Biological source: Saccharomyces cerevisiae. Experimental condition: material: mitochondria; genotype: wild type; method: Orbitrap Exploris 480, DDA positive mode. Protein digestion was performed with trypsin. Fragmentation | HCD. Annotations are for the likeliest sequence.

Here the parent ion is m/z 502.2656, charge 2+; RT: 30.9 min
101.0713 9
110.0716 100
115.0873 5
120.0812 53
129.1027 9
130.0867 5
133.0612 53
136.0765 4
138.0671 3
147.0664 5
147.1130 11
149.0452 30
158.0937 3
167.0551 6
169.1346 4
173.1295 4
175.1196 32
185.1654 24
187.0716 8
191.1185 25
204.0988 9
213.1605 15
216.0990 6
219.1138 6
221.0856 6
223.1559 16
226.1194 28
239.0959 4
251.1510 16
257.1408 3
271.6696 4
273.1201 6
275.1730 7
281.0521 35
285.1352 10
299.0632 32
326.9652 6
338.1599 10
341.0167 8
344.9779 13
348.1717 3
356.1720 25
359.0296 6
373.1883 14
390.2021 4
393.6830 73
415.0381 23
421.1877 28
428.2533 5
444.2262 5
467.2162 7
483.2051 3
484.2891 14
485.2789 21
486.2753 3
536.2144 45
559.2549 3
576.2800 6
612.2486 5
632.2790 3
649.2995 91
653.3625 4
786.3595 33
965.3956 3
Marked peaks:
y1+ 133.0612
y2+ 204.0988
y5+ 576.2800
b2+ 213.1605
b4+ 428.2533
b6+ 653.3625
y2-NH3+ 187.0716
y5-NH3+ 559.2549
a2+ 185.1654
imm Q 101.0713
imm F 120.0812
Rank 1: LVSQPQFAN, 0.75